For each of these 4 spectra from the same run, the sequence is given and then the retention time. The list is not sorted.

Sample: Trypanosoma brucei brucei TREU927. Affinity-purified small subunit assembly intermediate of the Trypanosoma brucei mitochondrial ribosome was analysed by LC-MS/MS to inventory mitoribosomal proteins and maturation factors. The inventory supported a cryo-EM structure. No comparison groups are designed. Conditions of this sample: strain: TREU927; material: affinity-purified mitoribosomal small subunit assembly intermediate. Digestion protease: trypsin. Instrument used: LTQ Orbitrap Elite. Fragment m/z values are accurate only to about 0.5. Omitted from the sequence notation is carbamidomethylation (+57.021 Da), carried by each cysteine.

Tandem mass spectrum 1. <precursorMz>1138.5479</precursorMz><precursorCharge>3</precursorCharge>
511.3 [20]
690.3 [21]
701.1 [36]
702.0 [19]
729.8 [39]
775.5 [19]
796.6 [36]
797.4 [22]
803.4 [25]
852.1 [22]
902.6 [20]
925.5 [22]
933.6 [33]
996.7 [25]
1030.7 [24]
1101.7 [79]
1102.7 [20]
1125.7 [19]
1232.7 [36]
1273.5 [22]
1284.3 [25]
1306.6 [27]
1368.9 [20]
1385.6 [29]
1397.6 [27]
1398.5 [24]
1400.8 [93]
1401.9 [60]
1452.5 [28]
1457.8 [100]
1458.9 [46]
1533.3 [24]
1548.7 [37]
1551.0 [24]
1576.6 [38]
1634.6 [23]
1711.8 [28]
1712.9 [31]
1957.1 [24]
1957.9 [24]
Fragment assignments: y6 at 690.3 | y7 +L at 803.4 | y8 +V at 902.6 | y9 +Q at 1030.7 | y10 +A at 1101.7 | y11 +M at 1232.7 | y13 +PA at 1400.8 | y13++ at 701.1 | y14 +G at 1457.8 | y14++ at 729.8 | y17++ +SSA at 852.1 | y18++ +Y at 933.6 | y27++ at 1452.5 | b5 at 511.3 | b8 +TAL at 796.6 | b9 +E at 925.5 | b10 +A at 996.7 | b11 +E at 1125.7 | b13 +EM at 1385.6 | b14 +Y at 1548.7 | b15 +Y at 1711.8 | b18 +SSA at 1957.1 | b25++ at 1306.6 | b31++ at 1634.6 | b8 isotope at 797.4 | y10 isotope at 1102.7 | y14 isotope at 1458.9 | b15 isotope at 1712.9
Candidate sequences:
1. EGQPVTALEAEEMYYSSAGPAMAQVLEESVVK 90%
Eluted at 91.2 min

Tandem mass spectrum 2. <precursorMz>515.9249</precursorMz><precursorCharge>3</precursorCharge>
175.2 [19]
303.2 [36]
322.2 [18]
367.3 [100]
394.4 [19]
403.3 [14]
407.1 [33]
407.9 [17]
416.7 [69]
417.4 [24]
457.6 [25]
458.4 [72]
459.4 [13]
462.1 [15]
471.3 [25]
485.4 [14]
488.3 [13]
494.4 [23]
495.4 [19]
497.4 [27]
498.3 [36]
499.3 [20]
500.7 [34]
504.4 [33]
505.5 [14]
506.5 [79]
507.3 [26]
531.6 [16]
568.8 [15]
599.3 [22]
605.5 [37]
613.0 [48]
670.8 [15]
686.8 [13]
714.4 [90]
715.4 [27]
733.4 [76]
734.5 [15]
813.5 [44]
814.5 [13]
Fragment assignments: y1 +R at 175.2 | y2 +F at 322.2 | y3 +Y at 485.4 | y4 +N at 599.3 | y5 +D at 714.4 | y6 +V at 813.5 | y6++ at 407.1 | y7++ +Q at 471.3 | b4 at 458.4 | b5 +F at 605.5 | b5++ at 303.2 | b6 +Q at 733.4 | b6++ at 367.3 | b7++ +V at 416.7 | b9++ +DN at 531.6 | b10++ +Y at 613.0 | b4 isotope at 459.4 | b6 isotope at 734.5
Candidate sequences:
1. RGPFFQVDNYFR 99%
Eluted at 45.7 min

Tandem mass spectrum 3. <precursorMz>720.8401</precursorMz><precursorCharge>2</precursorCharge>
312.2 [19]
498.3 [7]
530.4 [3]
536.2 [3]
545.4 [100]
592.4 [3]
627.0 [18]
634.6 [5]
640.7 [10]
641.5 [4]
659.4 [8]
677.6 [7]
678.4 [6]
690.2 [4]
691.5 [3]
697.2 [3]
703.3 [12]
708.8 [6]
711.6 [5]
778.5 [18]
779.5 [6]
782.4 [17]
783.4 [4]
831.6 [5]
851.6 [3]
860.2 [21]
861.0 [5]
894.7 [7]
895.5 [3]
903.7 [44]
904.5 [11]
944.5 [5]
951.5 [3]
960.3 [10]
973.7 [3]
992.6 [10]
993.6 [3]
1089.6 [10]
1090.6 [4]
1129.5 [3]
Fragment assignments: y2 +HR at 312.2 | y6 at 782.4 | y8 +PL at 992.6 | y9 +P at 1089.6 | y9++ at 545.4 | y10++ +Y at 627.0 | b6 at 659.4 | b10 at 1129.5 | y6 isotope at 783.4 | y8 isotope at 993.6 | y9 isotope at 1090.6
Candidate sequences:
1. TSYPPLPEEDHR 99%
Eluted at 16.8 min

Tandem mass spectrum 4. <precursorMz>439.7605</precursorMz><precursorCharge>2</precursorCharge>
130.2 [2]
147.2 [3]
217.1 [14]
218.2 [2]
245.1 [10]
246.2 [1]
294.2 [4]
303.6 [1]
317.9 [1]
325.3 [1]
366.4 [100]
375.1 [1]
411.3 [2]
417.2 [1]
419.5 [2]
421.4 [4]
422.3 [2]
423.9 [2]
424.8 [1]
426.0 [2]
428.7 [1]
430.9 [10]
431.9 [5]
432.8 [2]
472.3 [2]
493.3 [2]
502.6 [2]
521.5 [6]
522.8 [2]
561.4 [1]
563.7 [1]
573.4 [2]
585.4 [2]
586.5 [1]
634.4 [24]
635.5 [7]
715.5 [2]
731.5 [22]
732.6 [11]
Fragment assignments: y1 +K at 147.2 | y2 +F at 294.2 | y4 +NL at 521.5 | y5 +L at 634.4 | y6 +P at 731.5 | y6++ at 366.4 | b2 +FP at 245.1 | b5 +LNL at 585.4 | y1-NH3 at 130.2 | a2 at 217.1 | p-H2O++ at 430.9 | b5 isotope at 586.5 | y5 isotope at 635.5 | y6 isotope at 732.6
Candidate sequences:
1. FPLNLFK 99%
Eluted at 50.5 min